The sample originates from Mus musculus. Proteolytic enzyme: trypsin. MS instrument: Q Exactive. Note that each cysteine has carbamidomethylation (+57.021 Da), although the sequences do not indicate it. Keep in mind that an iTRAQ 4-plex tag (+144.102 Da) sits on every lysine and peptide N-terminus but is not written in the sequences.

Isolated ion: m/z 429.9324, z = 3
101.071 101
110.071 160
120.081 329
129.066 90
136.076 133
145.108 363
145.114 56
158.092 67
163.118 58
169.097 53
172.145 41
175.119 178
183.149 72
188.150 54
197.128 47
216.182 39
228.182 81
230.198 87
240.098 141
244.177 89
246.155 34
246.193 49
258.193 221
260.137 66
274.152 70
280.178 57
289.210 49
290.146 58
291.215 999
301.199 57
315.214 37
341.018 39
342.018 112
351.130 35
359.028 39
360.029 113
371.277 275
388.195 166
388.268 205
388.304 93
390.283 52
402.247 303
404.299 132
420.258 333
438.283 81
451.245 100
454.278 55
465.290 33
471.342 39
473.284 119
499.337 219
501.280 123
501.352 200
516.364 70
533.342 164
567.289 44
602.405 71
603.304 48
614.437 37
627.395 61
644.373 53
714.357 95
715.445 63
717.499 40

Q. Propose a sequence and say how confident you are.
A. LIQQQLEK
Conf.: secure, 99%

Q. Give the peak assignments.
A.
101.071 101 Imm-Q
110.071 160 none
120.081 329 none
129.066 90 none
136.076 133 none
145.108 363 tag ion
145.114 56 none
158.092 67 none
163.118 58 none
169.097 53 none
172.145 41 none
175.119 178 none
183.149 72 none
188.150 54 none
197.128 47 none
216.182 39 none
228.182 81 none
230.198 87 a1
240.098 141 none
244.177 89 none
246.155 34 none
246.193 49 none
258.193 221 b1
260.137 66 none
274.152 70 none
280.178 57 none
289.210 49 none
290.146 58 none
291.215 999 y1
301.199 57 none
315.214 37 none
341.018 39 none
342.018 112 none
351.130 35 none
359.028 39 none
360.029 113 none
371.277 275 b2
388.195 166 none
388.268 205 none
388.304 93 none
390.283 52 none
402.247 303 y2-H2O
404.299 132 none
420.258 333 y2
438.283 81 none
451.245 100 none
454.278 55 none
465.290 33 none
471.342 39 a3
473.284 119 none
499.337 219 b3
501.280 123 none
501.352 200 none
516.364 70 none
533.342 164 y3
567.289 44 none
602.405 71 none
603.304 48 none
614.437 37 none
627.395 61 b4
644.373 53 y4-NH3
714.357 95 none
715.445 63 none
717.499 40 none

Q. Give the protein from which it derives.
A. Signal recognition particle receptor subunit beta (Srprb, P47758), residues 190 to 197.